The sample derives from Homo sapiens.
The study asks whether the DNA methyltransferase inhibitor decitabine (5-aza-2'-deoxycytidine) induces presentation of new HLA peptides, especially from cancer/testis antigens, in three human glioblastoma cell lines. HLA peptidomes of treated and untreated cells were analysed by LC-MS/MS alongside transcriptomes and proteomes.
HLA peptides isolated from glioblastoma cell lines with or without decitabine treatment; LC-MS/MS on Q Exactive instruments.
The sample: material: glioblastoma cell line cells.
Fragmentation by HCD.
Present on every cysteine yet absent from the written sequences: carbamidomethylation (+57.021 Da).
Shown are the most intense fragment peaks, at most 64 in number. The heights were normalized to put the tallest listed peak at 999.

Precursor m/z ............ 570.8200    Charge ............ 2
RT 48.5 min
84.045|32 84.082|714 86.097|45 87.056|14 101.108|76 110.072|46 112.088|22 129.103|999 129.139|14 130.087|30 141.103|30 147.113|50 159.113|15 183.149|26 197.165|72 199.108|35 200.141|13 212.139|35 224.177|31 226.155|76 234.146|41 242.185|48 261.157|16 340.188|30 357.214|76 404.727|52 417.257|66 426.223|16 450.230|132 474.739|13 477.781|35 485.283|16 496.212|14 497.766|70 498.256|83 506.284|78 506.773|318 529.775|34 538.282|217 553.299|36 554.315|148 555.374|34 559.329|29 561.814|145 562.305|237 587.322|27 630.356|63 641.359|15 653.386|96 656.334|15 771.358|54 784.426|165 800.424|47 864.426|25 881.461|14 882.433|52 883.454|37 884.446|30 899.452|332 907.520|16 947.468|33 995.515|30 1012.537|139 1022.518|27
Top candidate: KIDMVHRNK
Match confidence: almost certain
Alternatives: n/a
Modifications: none | Elemental formula: C48H85N17O13S | Mass error: +1.8 ppm | Protein match: FGFR1 oncogene partner 2 (FGFR1OP2, Q9NVK5) | Protein positions: 132-140 | Residues the ladder does not order: none
Peak annotations:
- 147.11: y(1)
- 261.16: y(2)
- 417.26: y(3)
- 554.32: y(4)
- 653.39: y(5)
- 784.43: y(6)
- 899.45: y(7)
- 450.23: y(7)²⁺
- 1012.54: y(8)
- 506.77: y(8)²⁺
- 242.19: b(2)
- 357.21: b(3)
- 587.32: b(5)
- 497.77: b(8)²⁺
- 129.10: y(1)-H2O
- 130.09: y(1)-NH3
- 882.43: y(7)-NH3
- 995.52: y(8)-NH3
- 498.26: y(8)-NH3²⁺
- 224.18: b(2)-H2O
- 340.19: b(3)-NH3
- 101.11: a(1)
- 559.33: a(5)
- 561.81: parent-H2O²⁺
- 562.31: parent-NH3²⁺
- 84.08: imm K-NH3
- 86.10: imm L/I
- 87.06: imm N
- 110.07: imm H
- 112.09: imm R-NH3